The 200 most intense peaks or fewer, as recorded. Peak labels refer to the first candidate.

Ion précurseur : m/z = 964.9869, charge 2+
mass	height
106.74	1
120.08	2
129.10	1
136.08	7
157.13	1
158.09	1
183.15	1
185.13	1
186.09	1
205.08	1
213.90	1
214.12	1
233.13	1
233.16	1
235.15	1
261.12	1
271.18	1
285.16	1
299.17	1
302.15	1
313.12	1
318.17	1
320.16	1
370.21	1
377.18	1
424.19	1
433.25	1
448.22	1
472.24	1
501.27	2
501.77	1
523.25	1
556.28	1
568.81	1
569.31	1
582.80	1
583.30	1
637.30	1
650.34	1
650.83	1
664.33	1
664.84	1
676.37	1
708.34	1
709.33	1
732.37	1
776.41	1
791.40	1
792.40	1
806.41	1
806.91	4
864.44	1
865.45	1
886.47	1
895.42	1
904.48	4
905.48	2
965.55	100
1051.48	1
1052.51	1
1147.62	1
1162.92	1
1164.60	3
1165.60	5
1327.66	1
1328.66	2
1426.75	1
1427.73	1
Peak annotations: F immonium 120.08; Y immonium 136.08; int(AL-CO) 157.13; int(NA-CO) 158.09; int(AL) 185.13; int(NA) 186.09; y2 205.08; int(VN) 214.12; int(PY-CO) 233.13; int(PY) 261.12; int(VNA) 285.16; int(NAL) 299.17; b3-H2O 302.15; y3 318.17; b3 320.16; int(NALA) 370.21; int(YVN) 377.18; int(PYY) 424.19; b4 433.25; int(YVNA) 448.22; int(LKDD) 472.24; b9(2+) 501.27; b9(2+) isotope 501.77; int(PYYV) 523.25; b10(2+) 582.80; b10(2+) isotope 583.30; int(PYYVN) 637.30; b11(2+) 664.33; b11(2+) isotope 664.84; b6 676.37; int(PYYVNA) 708.34; b7 791.40; b7 isotope 792.40; b14(2+) 806.41; b8-H2O 886.47; b8 904.48; b8 isotope 905.48; b10 1164.60; b11 1327.66; b12 1426.75
Candidate: ATFLKDDLPYYVNALAD 0.99
Mods: none
Elemental formula: C90H133N19O28
Precursor mass error: +1.3 ppm
Intensity explained: 29%
Source protein: Cytochrome b-c1 complex subunit 2, mitochondrial (QCR2, P07257)
Position in protein: 91-107
Organism: Saccharomyces cerevisiae
Measured neutral mass: 1927.959 Da
Cleavage: one end was not made by the enzyme
Order taken from the database: A1-F3, K5-D6, N13-A14, A16-D17

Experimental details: The sample comes from Saccharomyces cerevisiae. Sample details: material: mitochondria. Proteins were digested with trypsin. The instrument in this experiment was Orbitrap Exploris 480.